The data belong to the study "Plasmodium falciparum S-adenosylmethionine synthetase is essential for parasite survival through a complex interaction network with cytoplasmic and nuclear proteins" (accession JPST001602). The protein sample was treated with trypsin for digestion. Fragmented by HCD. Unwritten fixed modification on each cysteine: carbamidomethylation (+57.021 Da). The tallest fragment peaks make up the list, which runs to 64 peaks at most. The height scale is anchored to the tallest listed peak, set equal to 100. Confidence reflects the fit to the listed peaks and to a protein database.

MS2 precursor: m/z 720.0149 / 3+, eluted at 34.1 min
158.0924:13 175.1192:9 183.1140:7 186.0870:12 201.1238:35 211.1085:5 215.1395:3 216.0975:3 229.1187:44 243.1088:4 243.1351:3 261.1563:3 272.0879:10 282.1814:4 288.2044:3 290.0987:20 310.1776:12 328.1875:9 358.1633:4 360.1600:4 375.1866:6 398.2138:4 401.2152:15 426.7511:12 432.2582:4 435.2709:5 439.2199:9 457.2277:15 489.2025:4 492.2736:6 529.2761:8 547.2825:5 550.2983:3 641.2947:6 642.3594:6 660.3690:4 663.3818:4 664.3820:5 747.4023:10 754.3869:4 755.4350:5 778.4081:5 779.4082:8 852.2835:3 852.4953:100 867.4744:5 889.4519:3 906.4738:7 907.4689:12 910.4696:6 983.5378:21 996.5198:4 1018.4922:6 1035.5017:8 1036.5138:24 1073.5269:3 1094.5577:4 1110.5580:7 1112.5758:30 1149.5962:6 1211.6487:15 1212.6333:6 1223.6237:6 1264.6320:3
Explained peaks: 175.12 y1+ +R, 288.20 y2+ +L, 432.26 y4+ +SG, 547.28 y5+ +D, 660.37 y6+ +L, 747.40 y7+ +S, 910.47 y8+ +Y, 1073.53 y9+ +Y, 243.14 b2+ +LE, 158.09 y1-NH3+, 529.28 y5-H2O+, 642.36 y6-H2O+, 215.14 a2+
Interpretation: LEQDLEVEEYYSLDSGLR
Certainty: fairly high
Molecular formula: C94H144N22O36
Calculated monoisotopic mass: 2157.0114 Da
Matched intensity: 12%
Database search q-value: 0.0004
Residues whose order the peaks leave open: L1-E2, Q3-E9, S15-G16
Looks chimeric with: EVVEMPLLQPER [z=2] - 229.12 b2+, 328.19 b3+, 401.22 y3+, 457.23 b4+, 852.50 y7+, 983.54 y8+, 1112.58 y9+, 1211.65 y10+